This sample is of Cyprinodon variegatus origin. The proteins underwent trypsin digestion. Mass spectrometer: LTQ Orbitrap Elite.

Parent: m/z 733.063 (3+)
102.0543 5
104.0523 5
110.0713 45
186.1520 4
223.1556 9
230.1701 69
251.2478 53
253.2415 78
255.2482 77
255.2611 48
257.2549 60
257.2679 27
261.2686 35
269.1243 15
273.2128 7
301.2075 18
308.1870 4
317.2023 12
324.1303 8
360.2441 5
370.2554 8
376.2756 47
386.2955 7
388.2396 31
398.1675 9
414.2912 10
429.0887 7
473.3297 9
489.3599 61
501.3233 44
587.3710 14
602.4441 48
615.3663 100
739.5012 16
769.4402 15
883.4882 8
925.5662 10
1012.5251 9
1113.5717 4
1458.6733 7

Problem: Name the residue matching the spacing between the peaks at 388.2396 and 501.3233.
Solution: Difference 113.0837, in line with leucine or isoleucine (L/I) (residue mass 113.0841).

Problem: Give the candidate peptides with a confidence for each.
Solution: (tmt)-SALNPGNEEMGEHLIK(tmt)
Estimated confidence: very strong, 99%

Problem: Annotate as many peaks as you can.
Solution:
* 615.3663 = b4
* 230.1701 = intact tag
* 489.3599 = y2
* 602.4441 = y3
* 376.2756 = y1
* 110.0713 = H immonium
* 501.3233 = b3
* 388.2396 = b2
* 739.5012 = y4
* 769.4402 = b6
* 269.1243 = int. NPG
* 587.3710 = a4
* 317.2023 = b1
* 925.5662 = y6
* 473.3297 = a3
* 398.1675 = int. PGNE
* 1012.5251 = b8
* 883.4882 = b7
* 324.1303 = int. GEH
* 370.2554 = y4 2+
* 1458.6733 = b12
* 104.0523 = M immonium
* 360.2441 = a2
* 102.0543 = E immonium

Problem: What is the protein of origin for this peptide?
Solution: 4-hydroxyphenylpyruvate dioxygenase (A0A3Q2E635), residues 73 to 88 (not unique: other genes encoding it, 2).

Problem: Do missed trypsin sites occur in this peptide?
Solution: Missed sites: 0.